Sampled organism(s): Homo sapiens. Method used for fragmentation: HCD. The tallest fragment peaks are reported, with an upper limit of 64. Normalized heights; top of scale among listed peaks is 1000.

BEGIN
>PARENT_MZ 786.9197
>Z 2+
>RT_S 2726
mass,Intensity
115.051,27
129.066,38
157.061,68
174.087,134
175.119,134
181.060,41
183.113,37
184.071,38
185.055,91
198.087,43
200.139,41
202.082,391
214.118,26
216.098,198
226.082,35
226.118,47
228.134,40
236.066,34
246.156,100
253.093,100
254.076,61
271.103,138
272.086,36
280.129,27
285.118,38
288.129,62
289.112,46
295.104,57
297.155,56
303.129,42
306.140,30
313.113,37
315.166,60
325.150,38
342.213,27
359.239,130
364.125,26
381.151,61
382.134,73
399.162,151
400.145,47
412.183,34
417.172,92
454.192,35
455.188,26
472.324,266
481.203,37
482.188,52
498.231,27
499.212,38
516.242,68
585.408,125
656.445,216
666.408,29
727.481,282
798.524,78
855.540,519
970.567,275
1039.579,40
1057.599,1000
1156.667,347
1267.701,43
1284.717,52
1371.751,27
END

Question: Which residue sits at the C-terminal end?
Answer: R, arginine.

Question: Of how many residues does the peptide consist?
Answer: 16 residues.

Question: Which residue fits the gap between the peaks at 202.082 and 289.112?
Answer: They sit 87.030 apart, and that matches serine (S) (residue mass 87.032).

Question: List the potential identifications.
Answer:
- NSSQVSDGAAAILLAR, probability 0.99

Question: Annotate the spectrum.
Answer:
* 129.066 = int. GA
* 174.087 = a2
* 175.119 = y1
* 184.071 = b2-H2O
* 185.055 = b2-NH3
* 198.087 = int. SQ-H2O
* 200.139 = int. QV-CO
* 202.082 = b2
* 214.118 = int. AAA
* 216.098 = int. SQ
* 228.134 = int. QV
* 246.156 = y2
* 271.103 = b3-H2O
* 272.086 = b3-NH3
* 285.118 = int. SSQ-H2O
* 289.112 = b3
* 297.155 = int. SQV-H2O
* 303.129 = int. SSQ
* 315.166 = int. SQV
* 342.213 = y3-NH3
* 359.239 = y3
* 399.162 = b4-H2O
* 400.145 = b4-NH3
* 417.172 = b4
* 472.324 = y4
* 498.231 = b5-H2O
* 499.212 = b5-NH3
* 516.242 = b5
* 585.408 = y5
* 656.445 = y6
* 727.481 = y7
* 798.524 = y8
* 855.540 = y9
* 970.567 = y10
* 1039.579 = y11-H2O
* 1057.599 = y11
* 1156.667 = y12
* 1267.701 = y13-NH3
* 1284.717 = y13
* 1371.751 = y14

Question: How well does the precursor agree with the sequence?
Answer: The calculated value is m/z 786.9206, and the resulting error is -1.2 ppm.

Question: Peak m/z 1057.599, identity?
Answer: m/z 1057.599 corresponds to y11, i.e. the last 11 residues (SDGAAAILLAR), charge 1+.

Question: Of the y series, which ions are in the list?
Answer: y1, y2, y3, y4, y5, y6, y7, y8, y9, y10, y11, y12, y13 and y14.